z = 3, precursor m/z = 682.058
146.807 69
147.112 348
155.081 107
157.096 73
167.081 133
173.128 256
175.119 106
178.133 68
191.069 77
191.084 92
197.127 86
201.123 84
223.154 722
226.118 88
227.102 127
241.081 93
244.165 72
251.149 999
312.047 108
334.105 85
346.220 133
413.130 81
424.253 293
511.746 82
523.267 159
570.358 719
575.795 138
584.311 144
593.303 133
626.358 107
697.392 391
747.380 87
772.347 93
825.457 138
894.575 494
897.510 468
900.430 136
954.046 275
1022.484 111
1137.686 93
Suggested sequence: HLLDDKGQDKPVKPPTKK
Certainty: very likely
Close rivals: none close
PTMs: none
Chemical formula: C91H154N26O27
Backbone bonds with an ion: 7 of 17
Measured neutral mass: 2043.152 Da
Order not shown by the fragments: L3-Q8, P11-K13, P14-K17
Annotation: 251.15 = b2; 223.15 = a2; 570.36 = y5; 894.58 = y8; 897.51 = y16^2; 147.11 = y1; 424.25 = int KPPT; 954.05 = y17^2; 575.80 = b10^2; 346.22 = b3-18; 1022.48 = b9; 1137.69 = y10; 197.13 = int PV; 511.75 = b9^2

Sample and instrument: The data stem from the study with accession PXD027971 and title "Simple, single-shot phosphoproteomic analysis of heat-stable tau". Organisms in this study: Macaca mulatta and Rattus norvegicus. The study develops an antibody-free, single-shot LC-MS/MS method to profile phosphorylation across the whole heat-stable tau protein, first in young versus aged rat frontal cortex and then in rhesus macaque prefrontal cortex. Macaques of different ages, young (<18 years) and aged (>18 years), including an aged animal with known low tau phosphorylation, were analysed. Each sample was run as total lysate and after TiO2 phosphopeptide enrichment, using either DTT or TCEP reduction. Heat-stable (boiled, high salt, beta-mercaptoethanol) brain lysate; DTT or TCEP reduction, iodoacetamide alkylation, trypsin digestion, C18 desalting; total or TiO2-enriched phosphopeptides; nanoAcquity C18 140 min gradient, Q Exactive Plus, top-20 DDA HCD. Recorded for this sample: material: dorsolateral prefrontal cortex; time: 19.5 years of age; age group: aged, low tau phosphorylation; extract: heat-stable fraction, TiO2 phosphopeptide enrichment. Digest: trypsin.